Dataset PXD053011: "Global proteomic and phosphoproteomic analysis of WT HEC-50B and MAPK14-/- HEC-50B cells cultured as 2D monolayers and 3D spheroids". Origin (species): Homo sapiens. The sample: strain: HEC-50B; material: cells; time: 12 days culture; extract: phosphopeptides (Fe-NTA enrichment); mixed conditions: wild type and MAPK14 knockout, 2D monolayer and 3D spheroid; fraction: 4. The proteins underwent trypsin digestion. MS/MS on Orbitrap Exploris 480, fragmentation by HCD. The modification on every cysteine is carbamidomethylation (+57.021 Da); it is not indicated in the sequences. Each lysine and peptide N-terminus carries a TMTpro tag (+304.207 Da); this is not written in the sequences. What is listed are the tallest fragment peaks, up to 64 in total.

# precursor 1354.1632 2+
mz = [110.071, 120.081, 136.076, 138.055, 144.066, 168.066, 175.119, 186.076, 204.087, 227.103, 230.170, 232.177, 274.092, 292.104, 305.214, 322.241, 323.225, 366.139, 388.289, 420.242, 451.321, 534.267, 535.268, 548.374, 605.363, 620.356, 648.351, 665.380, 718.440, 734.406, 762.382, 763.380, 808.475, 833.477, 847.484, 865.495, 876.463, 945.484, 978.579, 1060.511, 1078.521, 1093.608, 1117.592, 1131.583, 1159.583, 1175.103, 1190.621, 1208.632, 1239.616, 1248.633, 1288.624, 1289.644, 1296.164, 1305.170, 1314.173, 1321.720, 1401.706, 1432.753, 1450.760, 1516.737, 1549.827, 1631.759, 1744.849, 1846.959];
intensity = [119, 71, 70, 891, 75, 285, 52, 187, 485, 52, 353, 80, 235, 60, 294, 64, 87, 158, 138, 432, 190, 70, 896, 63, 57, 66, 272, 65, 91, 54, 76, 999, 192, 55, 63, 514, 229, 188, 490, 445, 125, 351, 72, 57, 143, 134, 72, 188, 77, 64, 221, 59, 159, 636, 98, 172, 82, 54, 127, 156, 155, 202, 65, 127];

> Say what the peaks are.
y4 at 808.475, y5 +G at 865.495, y6 +L at 978.579, y7 +D at 1093.608, y8 +D at 1208.632, y9 +L at 1321.720, y10 +E at 1450.760, y11 +V at 1549.827, b1 +D at 420.242, b2 +D at 535.268, b3 +I at 648.351, b4 +D at 763.380, b5 +L at 876.463, y5-H2O at 847.484, y8-H2O at 1190.621, y10-H2O at 1432.753, y14-H3PO4 at 1846.959, y16-NH3^2 at 1078.521, b6-H3PO4 at 945.484, b7-H3PO4 at 1060.511, b8-H3PO4 at 1159.583, b10-H3PO4 at 1401.706, b11-H3PO4 at 1516.737, b12-H3PO4 at 1631.759, b13-H3PO4 at 1744.849, b15-H3PO4^2 at 1117.592, b16-H3PO4^2 at 1175.103, b17-H3PO4^2 at 1239.616, a3 at 620.356, parent-H3PO4^2 at 1305.170, int(DLGK) at 718.440, int(GKDE) at 734.406, whole tag at 305.214

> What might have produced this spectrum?
DDIDLS[Phospho]DVELDDLGKDEL [0.99]

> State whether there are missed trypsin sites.
Uncut after K15; total 1.